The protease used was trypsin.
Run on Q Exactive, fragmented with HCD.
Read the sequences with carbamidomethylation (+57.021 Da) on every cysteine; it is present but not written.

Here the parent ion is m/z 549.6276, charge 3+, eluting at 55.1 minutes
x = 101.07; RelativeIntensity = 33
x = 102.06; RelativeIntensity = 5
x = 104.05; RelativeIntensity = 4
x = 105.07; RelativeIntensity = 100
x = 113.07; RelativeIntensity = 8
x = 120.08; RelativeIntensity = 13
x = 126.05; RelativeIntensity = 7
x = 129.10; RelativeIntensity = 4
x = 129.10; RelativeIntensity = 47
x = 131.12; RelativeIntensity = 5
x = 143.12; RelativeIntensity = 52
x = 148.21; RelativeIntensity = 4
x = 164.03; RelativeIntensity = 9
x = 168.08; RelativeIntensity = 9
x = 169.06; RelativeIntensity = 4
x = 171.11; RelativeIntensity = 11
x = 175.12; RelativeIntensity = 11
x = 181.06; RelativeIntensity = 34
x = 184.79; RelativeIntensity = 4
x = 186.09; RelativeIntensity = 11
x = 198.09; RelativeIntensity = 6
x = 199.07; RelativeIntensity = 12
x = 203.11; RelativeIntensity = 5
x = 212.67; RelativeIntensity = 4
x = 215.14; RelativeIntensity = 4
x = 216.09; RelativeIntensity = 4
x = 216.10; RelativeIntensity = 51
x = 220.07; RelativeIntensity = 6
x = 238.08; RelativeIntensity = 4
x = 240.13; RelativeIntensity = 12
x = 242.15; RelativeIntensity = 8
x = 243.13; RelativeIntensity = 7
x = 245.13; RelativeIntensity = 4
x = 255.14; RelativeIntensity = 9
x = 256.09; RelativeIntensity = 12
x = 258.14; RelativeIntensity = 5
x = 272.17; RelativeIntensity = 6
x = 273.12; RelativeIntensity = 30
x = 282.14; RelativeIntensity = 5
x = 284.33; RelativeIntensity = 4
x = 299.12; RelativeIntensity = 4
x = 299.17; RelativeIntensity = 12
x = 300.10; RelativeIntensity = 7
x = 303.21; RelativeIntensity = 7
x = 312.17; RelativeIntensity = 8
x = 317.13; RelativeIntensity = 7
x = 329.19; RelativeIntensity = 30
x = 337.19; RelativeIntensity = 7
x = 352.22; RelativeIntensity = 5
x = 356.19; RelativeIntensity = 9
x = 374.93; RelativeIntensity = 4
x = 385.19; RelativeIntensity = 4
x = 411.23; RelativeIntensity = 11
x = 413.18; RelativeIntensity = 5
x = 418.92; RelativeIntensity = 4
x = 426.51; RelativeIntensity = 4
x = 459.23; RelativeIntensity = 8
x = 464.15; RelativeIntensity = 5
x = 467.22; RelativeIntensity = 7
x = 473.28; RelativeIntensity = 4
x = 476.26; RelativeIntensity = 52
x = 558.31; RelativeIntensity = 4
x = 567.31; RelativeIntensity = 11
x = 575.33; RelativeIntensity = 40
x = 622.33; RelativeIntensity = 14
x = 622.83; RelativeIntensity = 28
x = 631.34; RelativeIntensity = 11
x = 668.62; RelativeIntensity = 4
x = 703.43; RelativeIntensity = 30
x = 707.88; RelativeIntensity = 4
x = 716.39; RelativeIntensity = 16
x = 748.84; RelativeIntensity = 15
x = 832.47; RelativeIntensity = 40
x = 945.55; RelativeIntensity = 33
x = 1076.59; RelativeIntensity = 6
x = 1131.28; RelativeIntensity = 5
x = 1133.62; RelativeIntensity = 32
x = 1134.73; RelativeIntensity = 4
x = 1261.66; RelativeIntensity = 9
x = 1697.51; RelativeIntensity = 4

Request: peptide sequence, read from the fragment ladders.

The precursor is at m/z 549.6276, its charge is 3+, and its neutral mass is 1645.861 Da.

y ladder (C-terminus first), start = water + proton (19.018):
y1 175.12: +156.10 = R
y2 272.17: +97.05 = P
y3 329.19: +57.02 = G
y4 476.26: +147.07 = F
y5 575.33: +99.07 = V
y6 703.43: +128.10 = K
y7 832.47: +129.04 = E
y8 945.55: +113.08 = L/I
y9 1076.59: +131.04 = M
y10 1133.62: +57.03 = G
y11 1261.66: +128.04 = Q
Last y -> MH+ (whole peptide): 385.21 = unidentified residues

b series, reading in from the N-terminus, initial value a proton (1.007):
b2 216.10: +215.09 = possibly N + T, or Q + S (order not shown)
b3 273.12: +57.02 = G

Between the cleavages of b 273.12 and y 1261.66, by the precursor mass: 113.10 = L/I

That gives [215.09]GLQGMLEKVFGPR; these steps do not settle the rest. Mass does not tell L from I, so L stands for either.

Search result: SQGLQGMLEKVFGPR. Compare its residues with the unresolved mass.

SQ accounts for the 215.09 gap (calc. 215.091).
Its calculated mass is 1645.861 Da, and the precursor gives 1645.861.

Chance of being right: 99%
What each peak is: GL-CO internal = 143.12, y4 = 476.26, b2 = 216.10, y5 = 575.33, y7 = 832.47, y8 = 945.55, imm Q = 101.07, y10 = 1133.62, b3 = 273.12, y3 = 329.19, y6 = 703.43, y11-NH3 2+ = 622.83, y13 2+ = 716.39, y11-H2O 2+ = 622.33, imm F = 120.08, b3-NH3 = 256.09, b2-NH3 = 199.07, QGL internal = 299.17, EK-H2O internal = 240.13, y1 = 175.12, QG internal = 186.09, y10 2+ = 567.31, y11 2+ = 631.34, GL internal = 171.11, y2-NH3 = 255.14, y11 = 1261.66, GLQG internal = 356.19, y3-NH3 = 312.17, y4-NH3 = 459.23, LQ internal = 242.15, QGM internal = 317.13, LE internal = 243.13, y9 = 1076.59, y2 = 272.17, b2-H2O = 198.09, EK internal = 258.14, y6 2+ = 352.22, imm E = 102.06, LE-CO internal = 215.14, imm M = 104.05, y13-NH3 2+ = 707.88, y5-NH3 = 558.31, y8 2+ = 473.28, ML internal = 245.13